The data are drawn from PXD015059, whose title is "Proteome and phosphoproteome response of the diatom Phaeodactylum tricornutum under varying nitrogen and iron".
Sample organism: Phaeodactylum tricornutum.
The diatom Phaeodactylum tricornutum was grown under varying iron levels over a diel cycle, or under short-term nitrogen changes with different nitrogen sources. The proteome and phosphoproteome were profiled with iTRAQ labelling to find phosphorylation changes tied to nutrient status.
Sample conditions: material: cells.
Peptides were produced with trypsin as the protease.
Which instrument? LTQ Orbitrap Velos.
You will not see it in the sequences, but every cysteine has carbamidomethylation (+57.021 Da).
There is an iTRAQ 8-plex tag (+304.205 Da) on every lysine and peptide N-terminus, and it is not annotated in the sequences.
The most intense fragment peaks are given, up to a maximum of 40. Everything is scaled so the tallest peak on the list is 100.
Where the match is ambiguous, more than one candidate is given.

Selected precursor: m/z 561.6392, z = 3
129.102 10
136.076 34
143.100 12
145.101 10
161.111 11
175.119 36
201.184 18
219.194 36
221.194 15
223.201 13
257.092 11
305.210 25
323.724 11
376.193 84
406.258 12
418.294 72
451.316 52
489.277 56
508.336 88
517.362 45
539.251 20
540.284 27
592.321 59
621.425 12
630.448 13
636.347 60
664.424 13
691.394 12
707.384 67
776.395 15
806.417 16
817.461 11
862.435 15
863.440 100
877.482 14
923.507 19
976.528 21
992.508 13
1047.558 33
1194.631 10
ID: TGEVDGLAFIGGSR (firm)
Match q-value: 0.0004
Species: Phaeodactylum tricornutum
Precursor neutral mass: 1681.896 Da
Order taken from the database: G2-E3, G11-S13
Explained peaks:
129.102 10 unassigned
136.076 34 unassigned
143.100 12 unassigned
145.101 10 unassigned
161.111 11 unassigned
175.119 36 y(1)
201.184 18 unassigned
219.194 36 unassigned
221.194 15 unassigned
223.201 13 unassigned
257.092 11 unassigned
305.210 25 tag ion
323.724 11 unassigned
376.193 84 y(4)
406.258 12 b(1)
418.294 72 unassigned
451.316 52 unassigned
489.277 56 y(5)
508.336 88 unassigned
517.362 45 unassigned
539.251 20 unassigned
540.284 27 unassigned
592.321 59 b(3)
621.425 12 unassigned
630.448 13 unassigned
636.347 60 y(6)
664.424 13 unassigned
691.394 12 b(4)
707.384 67 y(7)
776.395 15 unassigned
806.417 16 b(5)
817.461 11 unassigned
862.435 15 unassigned
863.440 100 b(6)
877.482 14 y(9)
923.507 19 unassigned
976.528 21 b(7)
992.508 13 y(10)
1047.558 33 b(8)
1194.631 10 b(9)